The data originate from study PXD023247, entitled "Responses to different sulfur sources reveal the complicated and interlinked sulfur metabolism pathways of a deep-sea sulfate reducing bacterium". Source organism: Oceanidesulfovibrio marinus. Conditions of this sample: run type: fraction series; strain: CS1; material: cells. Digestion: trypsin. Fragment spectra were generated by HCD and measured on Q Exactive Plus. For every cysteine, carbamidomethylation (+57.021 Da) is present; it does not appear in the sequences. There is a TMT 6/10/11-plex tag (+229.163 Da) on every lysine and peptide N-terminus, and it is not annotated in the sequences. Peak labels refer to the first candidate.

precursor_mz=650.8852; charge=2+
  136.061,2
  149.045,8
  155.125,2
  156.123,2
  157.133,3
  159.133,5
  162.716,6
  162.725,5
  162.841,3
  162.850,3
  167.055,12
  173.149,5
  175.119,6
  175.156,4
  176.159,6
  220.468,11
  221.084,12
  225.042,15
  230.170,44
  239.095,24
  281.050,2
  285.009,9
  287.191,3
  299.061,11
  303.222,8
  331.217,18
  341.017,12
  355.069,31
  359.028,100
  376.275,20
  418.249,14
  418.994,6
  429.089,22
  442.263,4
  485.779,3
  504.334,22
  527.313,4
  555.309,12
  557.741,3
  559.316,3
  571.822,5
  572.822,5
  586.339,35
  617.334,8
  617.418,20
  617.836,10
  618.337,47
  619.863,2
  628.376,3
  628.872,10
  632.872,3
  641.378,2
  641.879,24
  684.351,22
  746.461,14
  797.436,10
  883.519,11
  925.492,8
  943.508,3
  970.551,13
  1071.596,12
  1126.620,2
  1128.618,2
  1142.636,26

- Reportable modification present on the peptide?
  Modifications to report: none.

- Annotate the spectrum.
  y1+ 376.28, y2+ 504.33, y3+ 617.42, y4+ 746.46, y5+ 883.52, y5++ 442.26, y6+ 970.55, y6++ 485.78, b1+ 331.22, b2+ 418.25, b3+ 555.31, b4+ 684.35, b5+ 797.44, b6+ 925.49, a1+ 303.22, a3+ 527.31, prec-H2O++ 641.88, whole tag 230.17

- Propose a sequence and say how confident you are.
  TSHEIQK 99%

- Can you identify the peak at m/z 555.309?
  Ion: b3+. m/z: 555.309. Corresponds to the first 3 residues (TSH), charge 1+.

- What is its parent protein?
  Pyruvate:ferredoxin oxidoreductase (nifJ, A0ABX6NC80), residues 176 to 182.

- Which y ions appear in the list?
  y1, y2, y3, y4, y5 and y6.

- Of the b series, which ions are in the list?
  b1, b2, b3, b4, b5 and b6.